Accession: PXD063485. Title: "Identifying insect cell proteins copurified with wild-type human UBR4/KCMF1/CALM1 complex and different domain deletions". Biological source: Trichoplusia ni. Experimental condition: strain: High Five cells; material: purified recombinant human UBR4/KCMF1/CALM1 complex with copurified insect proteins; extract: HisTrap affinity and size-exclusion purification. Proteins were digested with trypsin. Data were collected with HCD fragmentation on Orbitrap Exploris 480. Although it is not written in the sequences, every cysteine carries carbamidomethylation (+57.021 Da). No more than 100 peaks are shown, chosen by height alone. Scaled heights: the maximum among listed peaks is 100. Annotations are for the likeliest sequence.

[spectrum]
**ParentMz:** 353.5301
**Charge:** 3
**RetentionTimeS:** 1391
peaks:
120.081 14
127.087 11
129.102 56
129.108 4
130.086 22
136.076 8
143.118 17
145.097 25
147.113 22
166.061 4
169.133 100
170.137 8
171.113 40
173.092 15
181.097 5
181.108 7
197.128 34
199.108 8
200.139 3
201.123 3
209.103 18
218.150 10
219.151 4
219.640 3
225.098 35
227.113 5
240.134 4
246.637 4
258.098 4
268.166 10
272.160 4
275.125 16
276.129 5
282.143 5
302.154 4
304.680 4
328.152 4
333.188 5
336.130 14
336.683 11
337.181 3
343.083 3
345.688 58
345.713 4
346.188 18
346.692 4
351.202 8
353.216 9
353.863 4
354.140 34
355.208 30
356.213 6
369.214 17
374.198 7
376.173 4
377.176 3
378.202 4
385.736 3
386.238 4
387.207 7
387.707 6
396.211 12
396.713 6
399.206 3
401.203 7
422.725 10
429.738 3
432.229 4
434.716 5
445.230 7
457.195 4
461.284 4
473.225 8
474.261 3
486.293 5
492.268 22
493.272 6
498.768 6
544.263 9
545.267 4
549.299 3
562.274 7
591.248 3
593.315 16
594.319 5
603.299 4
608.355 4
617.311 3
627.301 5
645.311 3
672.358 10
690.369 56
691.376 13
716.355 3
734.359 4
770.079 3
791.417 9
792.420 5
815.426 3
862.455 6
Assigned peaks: {"147.113": "y1 +K", "218.150": "y2 +A", "355.208": "y3 +H", "492.268": "y4 +H", "246.637": "y4(2+)", "593.315": "y5 +T", "690.369": "y6 +P", "345.688": "y6(2+)", "791.417": "y7 +T", "396.211": "y7(2+)", "862.455": "y8 +A", "197.128": "b2 +PV", "268.166": "b3 +A", "369.214": "b4 +T", "129.102": "y1-H2O", "130.086": "y1-NH3", "200.139": "y2-H2O", "201.123": "y2-NH3", "474.261": "y4-H2O", "672.358": "y6-H2O", "336.683": "y6-H2O(2+)", "387.207": "y7-H2O(2+)", "422.725": "y8-H2O(2+)", "351.202": "b4-H2O", "549.299": "b6-H2O", "169.133": "a2", "143.118": "int(VA-CO)", "145.097": "int(AT-CO)", "171.113": "int(VA)", "173.092": "int(AT)", "181.097": "int(TP-H2O)", "181.108": "int(HA-CO)", "199.108": "int(TP)", "209.103": "int(HA)", "272.160": "int(VAT)", "275.125": "int(HH)", "376.173": "int(THH)", "473.225": "int(PTHH)", "544.263": "int(PTHHA)", "170.137": "a2 iso1", "276.129": "int(HH) iso1", "337.181": "y6-H2O(2+) iso1", "346.188": "y6(2+) iso1", "346.692": "y6(2+) iso2", "356.213": "y3 iso1", "387.707": "y7-H2O(2+) iso1", "396.713": "y7(2+) iso1", "493.272": "y4 iso1", "545.267": "int(PTHHA) iso1", "594.319": "y5 iso1", "691.376": "y6 iso1", "792.420": "y7 iso1"}
Matches:
1) PVATPTHHAK (confidence 0.99)
Molecular formula: C47H75N15O13
Calculated mass: 1057.5669 Da
Share of listed intensity explained: 73%
Bond coverage: 8 of 9
Organism: Trichoplusia ni
Precursor neutral mass: 1057.568 Da